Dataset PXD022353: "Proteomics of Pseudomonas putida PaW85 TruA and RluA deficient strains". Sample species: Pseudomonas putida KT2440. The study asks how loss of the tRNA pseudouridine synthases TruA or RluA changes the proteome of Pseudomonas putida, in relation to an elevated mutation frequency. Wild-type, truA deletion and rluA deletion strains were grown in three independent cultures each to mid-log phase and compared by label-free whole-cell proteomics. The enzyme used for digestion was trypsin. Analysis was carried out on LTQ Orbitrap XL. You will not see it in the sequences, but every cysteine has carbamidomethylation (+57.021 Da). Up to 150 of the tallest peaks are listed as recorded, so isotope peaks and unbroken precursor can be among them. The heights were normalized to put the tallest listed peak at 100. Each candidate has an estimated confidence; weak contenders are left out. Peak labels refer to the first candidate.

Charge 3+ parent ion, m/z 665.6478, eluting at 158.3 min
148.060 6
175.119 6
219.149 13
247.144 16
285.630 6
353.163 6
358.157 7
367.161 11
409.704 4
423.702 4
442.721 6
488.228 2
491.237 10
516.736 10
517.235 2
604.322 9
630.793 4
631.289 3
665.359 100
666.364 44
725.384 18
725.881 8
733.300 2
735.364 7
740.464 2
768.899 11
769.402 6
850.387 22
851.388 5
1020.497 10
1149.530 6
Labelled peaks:
* 175.119 = y1
* 285.630 = b5(2+)
* 358.157 = b6-H2O(2+)
* 367.161 = b6(2+)
* 423.702 = b7(2+)
* 488.228 = b8(2+)
* 491.237 = y4
* 516.736 = b9(2+)
* 517.235 = b9(2+) isotope
* 604.322 = y5
* 630.793 = b11(2+)
* 631.289 = b11(2+) isotope
* 735.364 = y6
* 850.387 = y7
* 851.388 = y7 isotope
* 1020.497 = y9
* 1149.530 = y10
Interpretation: HHAHSYIEGIDMLANMR
Confidence: 0.99
Modifications: none; Formula: C85H131N27O25S2; Mass error: -1.8 ppm; Intensity explained: 33%; Cleavages seen: 10 of 16; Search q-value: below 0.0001; Protein: Glutamate-pyruvate aminotransferase AlaA (alaA, Q88LQ7); Taxon: Pseudomonas putida; Stretches of unproven order: H1-S5, A14-M16